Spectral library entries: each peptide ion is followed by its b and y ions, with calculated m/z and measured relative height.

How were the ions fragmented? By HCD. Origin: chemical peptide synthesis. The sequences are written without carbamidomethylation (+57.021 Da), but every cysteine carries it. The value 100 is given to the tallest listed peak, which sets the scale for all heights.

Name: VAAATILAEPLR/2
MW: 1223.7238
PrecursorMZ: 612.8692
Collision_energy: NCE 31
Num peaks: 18
171.113 41 b2
175.119 5 y1
242.150 45 b3
313.187 11 b4
349.713 1 y6++
385.256 31 y3
406.255 1 y7++
414.235 10 b5
514.298 25 y4
527.319 6 b6
585.336 70 y5
640.403 2 b7
698.420 100 y6
811.504 46 y7
912.551 58 y8
983.588 25 y9
1054.625 30 y10
1125.663 7 y11

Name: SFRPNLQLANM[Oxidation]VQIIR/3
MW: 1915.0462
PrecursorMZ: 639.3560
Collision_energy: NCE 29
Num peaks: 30
175.119 31 y1
235.108 4 b2
288.203 21 y2
301.656 4 b5++
358.198 25 b6++
388.228 4 y6++
391.209 19 b3
401.287 30 y3
422.227 54 b7++
445.250 13 y7++
478.769 44 b8++
480.768 3 y8++
514.288 16 b9++
529.346 69 y4
537.310 4 y9++
571.309 8 b10++
602.305 36 b5
628.414 65 y5
644.827 34 b11++
715.389 36 b6
775.449 24 y6
814.932 2 b14++
843.447 100 b7
889.492 81 y7
956.531 33 b8
960.530 48 y8
1027.568 27 b9
1073.614 19 y9
1141.611 6 b10
1288.647 3 b11

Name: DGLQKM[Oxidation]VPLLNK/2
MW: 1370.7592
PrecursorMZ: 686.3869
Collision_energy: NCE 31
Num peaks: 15
147.113 45 y1
261.156 100 y2
286.140 43 b3
374.240 36 y3
443.229 14 b8++
543.821 16 y9++
584.377 96 y5
628.873 48 y11++
683.445 16 y6
689.329 18 b6
788.397 64 b7
830.480 46 y7
958.575 34 y8
998.534 34 b9
1111.618 27 b10

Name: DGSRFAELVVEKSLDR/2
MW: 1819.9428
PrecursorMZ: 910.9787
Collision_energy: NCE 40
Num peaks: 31
173.056 6 b2
175.119 100 y1
260.088 6 b3
290.146 6 y2
403.230 5 y3
416.189 16 b4
438.714 3 b8++
490.262 11 y4
529.814 1 y9++
563.257 3 b5
618.357 31 y5
634.294 3 b6
709.867 4 b13++
747.400 10 y6
763.337 19 b7
766.409 2 b14++
781.438 2 y13++
846.468 21 y7
853.465 65 y15++
876.421 18 b8
945.536 16 y8
975.489 20 b9
1058.620 21 y9
1074.558 7 b10
1187.663 14 y10
1203.600 12 b11
1258.700 17 y11
1331.695 4 b12
1405.769 14 y12
1531.812 6 b14
1646.838 7 b15

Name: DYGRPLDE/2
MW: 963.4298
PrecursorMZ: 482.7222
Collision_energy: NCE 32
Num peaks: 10
148.060 12 y1
263.087 8 y2
279.098 4 b2
473.224 7 y4
492.220 8 b4
629.325 3 y5
686.347 100 y6
702.357 10 b6
817.384 11 b7
849.410 2 y7

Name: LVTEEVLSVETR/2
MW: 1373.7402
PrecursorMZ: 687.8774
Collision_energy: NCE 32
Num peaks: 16
175.119 9 y1
213.160 50 b2
276.167 25 y2
314.207 12 b3
405.209 14 y3
443.250 5 b4
504.278 17 y4
572.293 12 b5
591.310 65 y5
671.361 5 b6
704.394 83 y6
803.462 54 y7
932.505 58 y8
1061.547 32 y9
1162.595 100 y10
1261.663 5 y11

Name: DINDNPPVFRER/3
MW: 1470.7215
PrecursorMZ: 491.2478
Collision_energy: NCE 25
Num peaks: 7
229.118 7 b2
343.161 1 b3
402.230 1 y6++
450.756 20 y7++
507.778 19 y8++
565.291 15 y9++
622.313 100 y10++

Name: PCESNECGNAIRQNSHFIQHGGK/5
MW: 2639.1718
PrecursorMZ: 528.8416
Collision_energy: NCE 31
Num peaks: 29
131.081 4 y3++
147.113 14 y1
204.134 13 y2
258.091 22 b2
261.156 19 y3
387.133 25 b3
393.716 4 y7++
398.215 12 y4
462.246 11 y8++
474.165 24 b4
505.762 3 y9++
507.939 9 y13+++
526.273 14 y5
531.618 15 y14+++
562.783 2 y10++
569.633 20 y15+++
588.208 24 b5
588.640 100 y16+++
626.813 3 y11++
639.357 15 y6
641.983 41 y17+++
684.998 3 y18+++
704.863 5 y12++
717.251 16 b6
761.405 4 y13++
786.426 21 y7
796.924 4 y14++
882.456 7 y16++
923.485 3 y8

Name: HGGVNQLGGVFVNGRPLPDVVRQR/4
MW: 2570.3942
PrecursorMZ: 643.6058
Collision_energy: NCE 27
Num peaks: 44
175.119 9 y1
195.088 46 b2
233.114 2 b5++
252.109 7 b3
297.143 4 b6++
303.178 1 y2
329.211 100 y5++
351.178 20 b4
353.685 4 b7++
382.196 4 b8++
410.707 2 b9++
435.251 1 y7++
460.241 2 b10++
465.220 9 b5
502.627 2 y13+++
540.320 7 y9++
551.650 6 y14+++
583.309 1 b12++
584.672 2 y15+++
593.279 21 b6
603.680 4 y16+++
622.687 38 y17+++
660.381 22 y18+++
703.068 15 y19+++
703.902 6 y12++
706.363 9 b7
741.082 40 y20+++
746.892 4 b15++
753.437 5 y13++
763.385 5 b8
774.105 5 y21+++
793.112 40 y22+++
795.418 2 b16++
799.768 2 b23+++
812.119 57 y23+++
820.406 7 b9
826.971 12 y14++
851.960 2 b17++
900.487 2 b18++
905.016 5 y16++
919.474 1 b10
933.526 27 y17++
958.000 36 b19++
990.068 6 y18++

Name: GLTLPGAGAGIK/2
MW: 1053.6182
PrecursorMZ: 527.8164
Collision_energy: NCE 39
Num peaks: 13
147.113 6 y1
171.113 20 b2
260.197 4 y2
272.160 38 b3
317.218 10 y3
335.698 24 y8++
388.255 5 y4
445.277 9 y5
516.314 8 y6
573.336 18 y7
670.388 100 y8
783.472 5 y9
884.520 4 y10

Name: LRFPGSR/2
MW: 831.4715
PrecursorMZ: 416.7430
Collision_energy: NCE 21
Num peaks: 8
175.119 18 y1
270.192 38 b2
282.150 4 y5++
360.201 5 y6++
416.225 100 y4
563.294 44 y5
571.335 5 b5
658.367 18 b6

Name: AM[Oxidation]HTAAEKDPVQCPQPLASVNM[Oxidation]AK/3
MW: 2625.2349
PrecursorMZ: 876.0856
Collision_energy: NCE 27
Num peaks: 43
147.113 4 y1
218.150 3 y2
219.080 5 b2
356.139 12 b3
365.185 3 y3
457.186 16 b4
473.755 10 y9++
479.228 9 y4
486.216 5 b9++
528.224 9 b5
534.743 2 b10++
578.297 5 y5
584.277 8 b11++
586.311 21 y11++
599.261 8 b6
648.306 14 b12++
665.329 14 y6
666.326 21 y12++
728.321 34 b13++
730.355 4 y13++
736.366 18 y7
776.848 5 b14++
828.416 7 y15++
840.877 23 b15++
856.398 3 b8
945.945 3 b17++
946.503 100 y9
949.977 4 y17++
971.425 14 b9
981.464 3 b18++
1014.498 3 y18++
1050.017 7 y19++
1074.561 3 y10
1085.535 11 y20++
1136.059 11 y21++
1167.546 14 b11
1171.614 58 y11
1204.589 6 y22++
1295.605 8 b12
1331.645 14 y12
1455.635 9 b13
1459.703 3 y13
1655.824 4 y15

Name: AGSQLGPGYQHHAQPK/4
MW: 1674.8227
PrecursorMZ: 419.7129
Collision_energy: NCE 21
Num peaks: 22
129.066 4 b2
216.098 7 b3
244.166 8 y2
290.664 2 y5++
344.156 24 b4
359.193 1 y6++
388.197 58 y10+++
407.204 14 y11+++
423.222 1 y7++
444.898 2 y12+++
457.241 4 b5
504.754 5 y8++
514.262 3 b6
516.595 1 y14+++
533.265 26 y9++
535.602 1 y15+++
580.320 2 y5
581.791 100 y10++
610.302 36 y11++
611.315 8 b7
666.844 8 y12++
717.379 2 y6

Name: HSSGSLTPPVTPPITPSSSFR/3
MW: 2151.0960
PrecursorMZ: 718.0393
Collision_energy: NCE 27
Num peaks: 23
225.098 2 b2
340.672 1 y6++
384.188 2 b8++
432.714 4 b9++
496.264 9 y9++
532.772 3 b11++
544.790 100 y10++
569.268 3 b6
581.299 2 b12++
595.314 5 y11++
670.315 26 b7
680.336 11 y6
741.901 18 y14++
767.368 1 b8
781.384 7 y7
894.468 4 y8
963.489 9 b10
964.510 4 y19++
991.521 19 y9
1064.537 20 b11
1088.573 26 y10
1189.621 4 y11
1385.742 1 y13